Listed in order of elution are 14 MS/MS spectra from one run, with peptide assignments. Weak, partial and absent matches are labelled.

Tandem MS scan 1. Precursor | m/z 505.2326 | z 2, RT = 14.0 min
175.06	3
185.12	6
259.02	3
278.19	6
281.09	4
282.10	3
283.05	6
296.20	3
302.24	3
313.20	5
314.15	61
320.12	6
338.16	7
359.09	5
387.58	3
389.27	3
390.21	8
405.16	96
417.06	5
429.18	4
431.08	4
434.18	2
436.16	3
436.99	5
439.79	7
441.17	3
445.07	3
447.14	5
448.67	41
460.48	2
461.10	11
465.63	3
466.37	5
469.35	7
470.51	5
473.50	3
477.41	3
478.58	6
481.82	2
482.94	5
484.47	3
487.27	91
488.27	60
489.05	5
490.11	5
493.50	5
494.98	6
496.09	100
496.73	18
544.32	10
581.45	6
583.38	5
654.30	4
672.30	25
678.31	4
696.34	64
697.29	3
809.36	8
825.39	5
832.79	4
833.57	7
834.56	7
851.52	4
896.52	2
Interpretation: ISHQDDER[+10.0083], near certain, 99%
Share of listed intensity explained: 55%; From protein: Carbamoyl phosphate synthase large chain (carB, A6QGA4); Order taken from the database: none
Peak labels:
ion	m/z
y1	185.12
y2-18	296.20
y2	314.15
b3-18	320.12
b3	338.16
y6(2+)	405.16
y3	429.18
y7(2+)	448.67
b4	466.37
prec-18(2+)	496.09
y4	544.32
y5-18	654.30
y5	672.30
b6-18	678.31
b6	696.34
b6+i	697.29
y6	809.36
b7	825.39

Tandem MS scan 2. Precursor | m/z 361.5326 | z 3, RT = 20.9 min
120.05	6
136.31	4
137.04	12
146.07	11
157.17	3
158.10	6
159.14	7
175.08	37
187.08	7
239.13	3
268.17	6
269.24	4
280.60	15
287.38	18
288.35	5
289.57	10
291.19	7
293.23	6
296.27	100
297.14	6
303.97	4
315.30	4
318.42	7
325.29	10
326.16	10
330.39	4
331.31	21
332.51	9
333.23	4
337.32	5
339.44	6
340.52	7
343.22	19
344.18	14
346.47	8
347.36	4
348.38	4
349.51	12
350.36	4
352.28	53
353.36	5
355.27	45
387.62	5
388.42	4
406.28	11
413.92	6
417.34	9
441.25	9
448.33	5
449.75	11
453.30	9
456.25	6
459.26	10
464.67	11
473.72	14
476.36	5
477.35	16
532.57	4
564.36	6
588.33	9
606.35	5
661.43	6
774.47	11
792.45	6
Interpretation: ER[+10.0083]YFADK[+8.0142]K[+8.0142], near certain, 99%
Share of listed intensity explained: 32%; Order taken from the database: E1-R2
Peak labels:
ion	m/z
Imm-F	120.05
y2(2+)	146.07
a2	268.17
y2	291.19
b2	296.27
b5(2+)	339.44
y3	406.28
b3-18	441.25
b3	459.26
b7(2+)	464.67
y4 or y7(2+)	477.35
b4-18	588.33
b4	606.35
b6-18	774.47
b6	792.45

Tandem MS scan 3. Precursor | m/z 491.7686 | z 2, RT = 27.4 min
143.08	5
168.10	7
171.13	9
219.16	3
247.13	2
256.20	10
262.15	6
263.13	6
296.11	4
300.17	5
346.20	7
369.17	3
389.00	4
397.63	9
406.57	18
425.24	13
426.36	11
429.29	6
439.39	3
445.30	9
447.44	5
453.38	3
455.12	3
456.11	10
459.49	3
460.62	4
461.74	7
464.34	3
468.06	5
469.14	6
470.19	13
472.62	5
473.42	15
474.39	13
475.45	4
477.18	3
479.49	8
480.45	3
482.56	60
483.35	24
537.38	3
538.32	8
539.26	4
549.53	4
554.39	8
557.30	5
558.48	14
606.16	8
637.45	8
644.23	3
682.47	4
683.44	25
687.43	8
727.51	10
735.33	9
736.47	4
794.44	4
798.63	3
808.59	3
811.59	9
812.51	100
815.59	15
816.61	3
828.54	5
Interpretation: AVEEQGITK[+8.0142], near certain, 99%
Share of listed intensity explained: 44%; From protein: Aconitate hydratase A (acnA, P63433); Order taken from the database: A1-V2, G6-I7
Peak labels:
ion	m/z
a2	143.08
b2	171.13
y2	256.20
b3	300.17
y4	426.36
b4	429.29
prec-18(2+)	482.56
y5-17	537.38
y5	554.39
b5	557.30
y6	683.44
b7	727.51
y7-18	794.44
y7	812.51
b8	828.54

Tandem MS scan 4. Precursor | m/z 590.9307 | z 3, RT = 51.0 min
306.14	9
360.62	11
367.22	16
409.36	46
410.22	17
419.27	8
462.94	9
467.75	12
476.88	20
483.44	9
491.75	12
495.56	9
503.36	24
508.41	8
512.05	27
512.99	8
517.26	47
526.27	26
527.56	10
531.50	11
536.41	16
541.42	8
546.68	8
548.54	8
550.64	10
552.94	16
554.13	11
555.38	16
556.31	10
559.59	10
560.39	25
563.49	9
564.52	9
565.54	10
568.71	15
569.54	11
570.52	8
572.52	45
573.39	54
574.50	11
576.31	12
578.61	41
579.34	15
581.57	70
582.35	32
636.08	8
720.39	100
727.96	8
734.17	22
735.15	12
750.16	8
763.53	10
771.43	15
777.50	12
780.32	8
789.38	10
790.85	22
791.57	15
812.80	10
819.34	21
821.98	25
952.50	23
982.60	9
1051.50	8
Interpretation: GATSH[+57.0215]YDYVC[+57.0215]NEVAK, toss-up, 60% / GATSHYD[+57.0215]YVC[+57.0215]NEVAK, long shot, 10%
Peak labels (first sequence):
ion	m/z
b8(2+)	476.88
y8(2+)	491.75
b9-18(2+)	517.26
b9(2+)	526.27
y5	560.39
y6	720.39
y12(2+) or b7-18	771.43
b13(2+)	777.50
b7	789.38
y7	819.34
y13(2+)	821.98
b8	952.50
y8	982.60
b9	1051.50

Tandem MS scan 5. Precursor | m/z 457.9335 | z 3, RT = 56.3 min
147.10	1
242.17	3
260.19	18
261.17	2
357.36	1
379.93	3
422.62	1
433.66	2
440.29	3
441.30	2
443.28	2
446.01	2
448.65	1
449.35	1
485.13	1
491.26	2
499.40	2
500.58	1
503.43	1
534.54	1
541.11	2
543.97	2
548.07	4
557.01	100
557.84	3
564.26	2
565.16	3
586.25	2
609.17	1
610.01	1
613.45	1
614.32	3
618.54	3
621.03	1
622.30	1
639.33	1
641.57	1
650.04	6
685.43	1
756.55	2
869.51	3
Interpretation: [+57.0215]-GEKLEAAIKDLK, likely, 70%
Peak labels:
ion	m/z
y2-18	242.17
y2	260.19
y7(2+)	379.93
b9(2+)	499.40
b10(2+)	557.01
y10(2+)	565.16
b5	614.32
b7	756.55
b8	869.51

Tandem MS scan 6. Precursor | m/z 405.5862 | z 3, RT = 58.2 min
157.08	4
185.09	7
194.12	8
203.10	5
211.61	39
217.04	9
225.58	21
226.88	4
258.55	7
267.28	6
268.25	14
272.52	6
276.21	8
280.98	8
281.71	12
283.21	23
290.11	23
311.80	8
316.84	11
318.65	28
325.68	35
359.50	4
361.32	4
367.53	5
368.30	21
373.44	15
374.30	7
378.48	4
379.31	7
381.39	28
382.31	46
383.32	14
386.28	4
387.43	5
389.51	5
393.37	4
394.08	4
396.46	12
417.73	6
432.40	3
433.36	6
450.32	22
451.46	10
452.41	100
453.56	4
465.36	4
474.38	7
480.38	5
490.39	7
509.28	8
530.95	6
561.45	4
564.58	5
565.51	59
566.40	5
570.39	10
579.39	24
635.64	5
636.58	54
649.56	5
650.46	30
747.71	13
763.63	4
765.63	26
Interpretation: GK[+8.0142]NAAEAIAILK[+8.0142], near certain, 99%
Share of listed intensity explained: 64%; From protein: Large ribosomal subunit protein uL22 (rplV, A6QJ87); Order taken from the database: G1-K2, N3-A4
Peak labels:
ion	m/z
b2	194.12
y2	268.25
y5(2+)	283.21
b6(2+) or b3-18	290.11
b7-18(2+)	316.84
y6(2+)	318.65
b7(2+)	325.68
b4-18	361.32
b8-18(2+)	373.44
b4	379.31
y3	381.39
b8(2+)	382.31
b5	450.32
y4	452.41
y4+i	453.56
b10(2+)	474.38
b11(2+)	530.95
y5	565.51
y5+i	566.40
b6	579.39
y6	636.58
b7	650.46
b8	763.63
y7	765.63

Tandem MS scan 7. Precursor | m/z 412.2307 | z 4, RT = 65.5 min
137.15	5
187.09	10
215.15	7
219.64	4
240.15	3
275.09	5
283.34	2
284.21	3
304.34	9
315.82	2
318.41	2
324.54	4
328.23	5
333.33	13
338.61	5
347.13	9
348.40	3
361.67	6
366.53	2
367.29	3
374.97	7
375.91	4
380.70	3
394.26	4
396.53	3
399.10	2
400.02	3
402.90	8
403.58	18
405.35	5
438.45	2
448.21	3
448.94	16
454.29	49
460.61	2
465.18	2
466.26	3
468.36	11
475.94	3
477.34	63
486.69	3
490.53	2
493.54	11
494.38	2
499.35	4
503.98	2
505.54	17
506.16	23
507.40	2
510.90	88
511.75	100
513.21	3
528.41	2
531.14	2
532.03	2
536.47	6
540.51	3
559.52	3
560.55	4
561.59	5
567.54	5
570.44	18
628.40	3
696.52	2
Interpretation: IK[+8.0142]EQWGSLEEFK[+8.0142]K[+8.0142], near certain, 99%
Share of listed intensity explained: 35%; From protein: Superoxide dismutase [Mn/Fe] 1 (sodA, P0A0J1); Order taken from the database: K2-Q4, S7-L8, F11-K13
Peak labels:
ion	m/z
b5(2+)	347.13
y3	438.45
y7(2+)	448.94
y8-18(2+)	468.36
y8(2+)	477.34
y12(3+)	511.75
y9(2+)	570.44
y5	696.52

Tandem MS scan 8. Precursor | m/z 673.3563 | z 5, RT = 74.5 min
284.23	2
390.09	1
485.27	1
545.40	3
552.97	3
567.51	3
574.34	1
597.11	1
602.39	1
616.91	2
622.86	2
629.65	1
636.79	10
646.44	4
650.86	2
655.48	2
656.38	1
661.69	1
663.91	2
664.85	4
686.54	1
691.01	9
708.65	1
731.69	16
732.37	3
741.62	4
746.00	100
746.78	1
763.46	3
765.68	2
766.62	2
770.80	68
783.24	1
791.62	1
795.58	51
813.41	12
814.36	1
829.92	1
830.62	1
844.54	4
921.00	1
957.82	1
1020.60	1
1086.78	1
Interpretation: IAVVGYGSQGHAHAQNLKDNGYDVVIGIRPGR as its M+1 isotope, very likely, 85%
Share of listed intensity explained: 16%; From protein: Ketol-acid reductoisomerase (NADP(+)) (ilvC, A6QIQ2); Order taken from the database: I1-A12, H13-N16, L17-R32
Peak labels:
ion	m/z
y20(3+)	741.62
b16(2+)	795.58

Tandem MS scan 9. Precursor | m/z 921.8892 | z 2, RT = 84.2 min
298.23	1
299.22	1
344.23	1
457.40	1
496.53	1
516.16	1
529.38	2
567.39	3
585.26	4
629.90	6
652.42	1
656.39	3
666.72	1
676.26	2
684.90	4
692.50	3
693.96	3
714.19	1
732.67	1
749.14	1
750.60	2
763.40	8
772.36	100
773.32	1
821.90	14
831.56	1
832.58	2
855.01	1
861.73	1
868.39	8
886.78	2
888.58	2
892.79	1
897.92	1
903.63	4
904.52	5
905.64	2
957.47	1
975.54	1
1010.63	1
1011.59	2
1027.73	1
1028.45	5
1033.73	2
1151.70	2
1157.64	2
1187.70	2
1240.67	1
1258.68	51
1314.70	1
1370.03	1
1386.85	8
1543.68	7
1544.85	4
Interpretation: ISVPGMTEC[+57.0215]PN[+0.9840]C[+57.0215]GEYK, near certain, 98%
Share of listed intensity explained: 75%; From protein: Large ribosomal subunit protein bL32 (rpmF, A6QFY1); Order taken from the database: I1-S2, P4-M6, P10-N11, C12-K16
Peak labels:
ion	m/z
b6-18	567.39
b6	585.26
y10(2+)	629.90
y5	656.39
y13-18(2+)	763.40
y13(2+)	772.36
y14(2+)	821.90
y7	868.39
b9	975.54
y8-17	1011.59
y8	1028.45
y9	1157.64
y10	1258.68
y13	1543.68
y13+i	1544.85

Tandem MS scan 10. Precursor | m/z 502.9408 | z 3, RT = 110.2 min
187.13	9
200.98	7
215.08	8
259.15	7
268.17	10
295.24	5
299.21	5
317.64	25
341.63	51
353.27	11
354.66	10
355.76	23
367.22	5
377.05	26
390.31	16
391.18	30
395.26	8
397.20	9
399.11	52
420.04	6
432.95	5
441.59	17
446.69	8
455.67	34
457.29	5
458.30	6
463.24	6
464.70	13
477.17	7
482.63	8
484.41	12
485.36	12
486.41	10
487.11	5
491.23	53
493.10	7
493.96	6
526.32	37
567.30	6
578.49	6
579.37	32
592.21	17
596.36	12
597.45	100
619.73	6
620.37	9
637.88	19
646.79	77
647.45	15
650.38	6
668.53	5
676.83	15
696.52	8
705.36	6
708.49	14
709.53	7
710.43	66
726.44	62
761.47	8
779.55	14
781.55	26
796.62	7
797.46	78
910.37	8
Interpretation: TLK[+8.0142]DIMAEAEELK[+8.0142], near certain, 99%
Share of listed intensity explained: 65%; From protein: L-lactate dehydrogenase 1 (ldh1, A6QDL6); Order taken from the database: T1-L2, K3-I5
Peak labels:
ion	m/z
a2	187.13
b2	215.08
y2	268.17
y5(2+)	299.21
b6(2+)	355.76
y7-18(2+)	390.31
b7(2+)	391.18
y3	397.20
y7(2+)	399.11
b8(2+)	455.67
y8(2+)	464.70
b9(2+)	491.23
y4	526.32
b5	579.37
y5	597.45
b11(2+)	620.37
y11-18(2+)	637.88
y11(2+)	646.79
b12(2+)	676.83
b6	710.43
y6	726.44
b7	781.55
y7	797.46

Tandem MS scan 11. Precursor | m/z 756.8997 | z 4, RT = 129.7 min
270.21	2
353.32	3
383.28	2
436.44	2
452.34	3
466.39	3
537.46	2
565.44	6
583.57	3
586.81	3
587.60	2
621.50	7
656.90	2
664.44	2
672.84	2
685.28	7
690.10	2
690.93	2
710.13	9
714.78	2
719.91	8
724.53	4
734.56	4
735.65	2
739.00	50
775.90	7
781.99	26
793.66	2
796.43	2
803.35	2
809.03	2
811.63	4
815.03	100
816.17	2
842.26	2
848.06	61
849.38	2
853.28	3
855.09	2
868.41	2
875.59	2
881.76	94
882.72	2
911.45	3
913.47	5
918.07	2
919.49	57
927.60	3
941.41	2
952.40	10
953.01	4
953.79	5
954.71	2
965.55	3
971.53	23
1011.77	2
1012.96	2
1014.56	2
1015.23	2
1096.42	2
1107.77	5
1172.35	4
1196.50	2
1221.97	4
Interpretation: IGVLTVVEGSTDEEAAR[+10.0083]DVAMHIAAINPK[+8.0142], near certain, 99%
Share of listed intensity explained: 81%; From protein: Elongation factor Ts (tsf, A6QGF7); Order taken from the database: S10-M21, A24-K29
Peak labels:
ion	m/z
y8(2+)	436.44
b5-18	466.39
b6-18	565.44
b6	583.57
y6	621.50
b7-18	664.44
y20(3+)	719.91
y7	734.56
y7+i	735.65
y21(3+)	739.00
y22(3+)	781.99
b8	811.63
y23(3+)	815.03
y24(3+)	848.06
y25(3+)	881.76
y26(3+)	919.49
y27(3+)	952.40
y28(3+)	971.53
y21(2+)	1107.77
y22(2+)	1172.35
y23(2+)	1221.97

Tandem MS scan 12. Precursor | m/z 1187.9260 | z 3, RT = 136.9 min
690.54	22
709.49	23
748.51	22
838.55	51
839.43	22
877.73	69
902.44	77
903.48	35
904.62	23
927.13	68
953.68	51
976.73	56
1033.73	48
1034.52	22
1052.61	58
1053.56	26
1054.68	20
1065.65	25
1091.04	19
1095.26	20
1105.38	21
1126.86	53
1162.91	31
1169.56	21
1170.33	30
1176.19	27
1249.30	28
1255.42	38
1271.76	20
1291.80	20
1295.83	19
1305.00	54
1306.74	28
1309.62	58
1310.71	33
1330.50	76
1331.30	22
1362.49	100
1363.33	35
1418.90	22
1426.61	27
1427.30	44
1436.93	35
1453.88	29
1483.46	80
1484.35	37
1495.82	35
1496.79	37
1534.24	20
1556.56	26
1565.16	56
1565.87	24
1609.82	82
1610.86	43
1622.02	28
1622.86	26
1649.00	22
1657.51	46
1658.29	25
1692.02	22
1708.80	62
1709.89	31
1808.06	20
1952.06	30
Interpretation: YQNKRPDYIGAFWNVVNWEKVDELYNATK as its M+1 isotope, toss-up, 45% / YQNKRPDYIGAFWNVVN[+0.9840]WEKVDELYNATK, long shot, 25% / YQNKRPDYIGAFWN[+0.9840]VVNWEKVDELYNATK, long shot, 15%
From protein: Superoxide dismutase [Mn/Fe] 1 (sodA, P0A0J1)
Peak labels (first sequence):
ion	m/z
b5	690.54
y6	709.49
y12(2+)	748.51
y7	838.55
y7+i	839.43
b14(2+)	877.73
b7	902.44
b7+i	903.48
b15(2+)	927.13
y8	953.68
b16(2+)	976.73
b17(2+)	1033.73
y9	1052.61
y9+i	1053.56
b8	1065.65
b27(3+)	1105.38
b18(2+)	1126.86
b20(2+)	1255.42
y11-18	1291.80
b21-18(2+)	1295.83
b21(2+)	1305.00
b11	1306.74
y11	1309.62
y11+i	1310.71
y22(2+)	1330.50
b22(2+)	1362.49
b23(2+)	1426.61
b12	1453.88
b24(2+)	1483.46
y12	1495.82
y12+i	1496.79
b25(2+)	1565.16
y13	1609.82
y13+i	1610.86
b26(2+)	1622.02
b27(2+)	1657.51
y14	1708.80
y14+i	1709.89
y15	1808.06
b16	1952.06

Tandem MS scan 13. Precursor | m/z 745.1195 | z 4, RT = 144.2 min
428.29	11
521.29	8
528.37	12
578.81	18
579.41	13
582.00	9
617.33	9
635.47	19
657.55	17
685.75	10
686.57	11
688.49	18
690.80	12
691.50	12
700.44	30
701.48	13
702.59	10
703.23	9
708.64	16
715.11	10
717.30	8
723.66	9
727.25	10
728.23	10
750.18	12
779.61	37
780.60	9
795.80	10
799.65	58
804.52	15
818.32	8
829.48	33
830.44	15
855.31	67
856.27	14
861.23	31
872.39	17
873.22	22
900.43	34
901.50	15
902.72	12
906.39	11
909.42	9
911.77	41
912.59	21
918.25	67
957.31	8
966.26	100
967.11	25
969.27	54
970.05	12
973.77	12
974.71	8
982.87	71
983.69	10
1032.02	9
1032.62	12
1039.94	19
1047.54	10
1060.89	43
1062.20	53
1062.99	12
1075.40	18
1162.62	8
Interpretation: [+57.0215]-VKREDAVWDLTQVFADFAEGDFHPK, toss-up, 45%
Peak labels:
ion	m/z
b7(2+)	428.29
b8(2+)	521.29
y4	528.37
b9(2+)	578.81
y10(2+)	582.00
b10(2+)	635.47
y12(2+)	690.80
y6	700.44
y6+i	701.48
b12(2+)	750.18
b13(2+)	799.65
y14(2+)	804.52
y7	829.48
y7+i	830.44
y15(2+) or b7	855.31
b14(2+)	873.22
y8	900.43
y8+i	901.50
y16(2+)	911.77
b16(2+)	966.26
y17(2+)	969.27
y9	1047.54
y18(2+)	1062.20
b18(2+)	1075.40
y10	1162.62

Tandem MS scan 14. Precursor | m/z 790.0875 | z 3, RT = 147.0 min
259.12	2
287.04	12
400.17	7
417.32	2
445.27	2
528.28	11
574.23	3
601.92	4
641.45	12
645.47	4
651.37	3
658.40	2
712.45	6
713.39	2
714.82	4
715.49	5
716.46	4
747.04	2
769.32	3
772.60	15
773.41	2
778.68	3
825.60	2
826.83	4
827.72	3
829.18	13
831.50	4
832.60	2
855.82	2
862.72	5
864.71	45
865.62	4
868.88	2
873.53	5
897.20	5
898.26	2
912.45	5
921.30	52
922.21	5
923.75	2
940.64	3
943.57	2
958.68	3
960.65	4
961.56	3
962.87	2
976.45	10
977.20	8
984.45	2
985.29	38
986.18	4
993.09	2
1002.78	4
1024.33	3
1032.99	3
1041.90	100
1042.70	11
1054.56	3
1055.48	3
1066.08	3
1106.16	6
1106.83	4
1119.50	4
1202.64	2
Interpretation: [+26.0157]-MELQLAIDLLNKEDAAELANK, very likely, 85%
Share of listed intensity explained: 72%; From protein: 3-hexulose-6-phosphate synthase (SAV0570, Q99W39); Order taken from the database: N11-K12, D14-A15, A16-E17, L18-K21
Peak labels:
ion	m/z
a2	259.12
b2	287.04
b3	400.17
y4	445.27
b4	528.28
y11(2+)	601.92
b5	641.45
y6	645.47
y12(2+)	658.40
b6	712.45
b6+i	713.39
y14(2+)	772.60
b7	825.60
y15(2+)	829.18
y8	831.50
y8+i	832.60
y16(2+)	864.71
y17(2+)	921.30
b8	940.64
y9	960.65
y9+i	961.56
y18-18(2+) or y18-17(2+)	976.45
y18(2+)	985.29
y19(2+)	1041.90
y20(2+)	1106.16
y11	1202.64

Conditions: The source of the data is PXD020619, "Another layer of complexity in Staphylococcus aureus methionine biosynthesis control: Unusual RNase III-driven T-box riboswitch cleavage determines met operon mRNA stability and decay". In terms of species, the sample is from Staphylococcus aureus subsp. aureus str. Newman. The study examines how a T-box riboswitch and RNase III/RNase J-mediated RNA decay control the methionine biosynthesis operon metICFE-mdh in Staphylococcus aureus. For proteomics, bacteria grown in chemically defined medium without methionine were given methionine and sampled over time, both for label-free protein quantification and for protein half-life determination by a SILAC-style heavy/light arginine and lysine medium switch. Proteins were subjected to digestion with trypsin. Fragmentation technique: CID. Fragment masses are of low resolution, good to about 0.5 m/z.